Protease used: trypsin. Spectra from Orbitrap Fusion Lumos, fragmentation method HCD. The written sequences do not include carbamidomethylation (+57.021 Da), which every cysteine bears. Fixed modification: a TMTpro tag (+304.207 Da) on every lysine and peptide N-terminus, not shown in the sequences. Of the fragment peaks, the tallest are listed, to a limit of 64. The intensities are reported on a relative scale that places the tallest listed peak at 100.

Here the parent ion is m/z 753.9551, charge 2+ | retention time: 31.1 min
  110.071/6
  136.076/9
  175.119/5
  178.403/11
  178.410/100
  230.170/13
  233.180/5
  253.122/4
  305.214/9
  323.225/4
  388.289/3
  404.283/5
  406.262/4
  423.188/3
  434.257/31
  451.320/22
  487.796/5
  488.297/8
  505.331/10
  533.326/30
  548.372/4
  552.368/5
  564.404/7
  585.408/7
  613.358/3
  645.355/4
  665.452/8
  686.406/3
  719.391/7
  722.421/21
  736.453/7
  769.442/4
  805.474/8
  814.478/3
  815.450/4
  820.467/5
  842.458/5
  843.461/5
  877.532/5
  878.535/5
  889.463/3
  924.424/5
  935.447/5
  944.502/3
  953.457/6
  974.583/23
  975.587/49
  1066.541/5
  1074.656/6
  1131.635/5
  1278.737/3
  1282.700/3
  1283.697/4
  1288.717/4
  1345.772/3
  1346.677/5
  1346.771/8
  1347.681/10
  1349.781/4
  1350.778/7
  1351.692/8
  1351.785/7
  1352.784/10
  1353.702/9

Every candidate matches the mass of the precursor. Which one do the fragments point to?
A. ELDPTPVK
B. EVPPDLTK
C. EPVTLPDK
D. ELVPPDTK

Final answer: B, EVPPDLTK. b and y ions with a match: 2 for A, 9 for B, 3 for C and 3 for D.

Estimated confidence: 0.99
Labelled peaks:
b1	434.257
b2	533.326
y6	974.583
y1	451.320
a2	505.331
tag ion	305.214
y3	665.452
y2	552.368
y5 iso1	878.535
y5	877.532
b5	842.458
y6(2+)	487.796
a1	406.262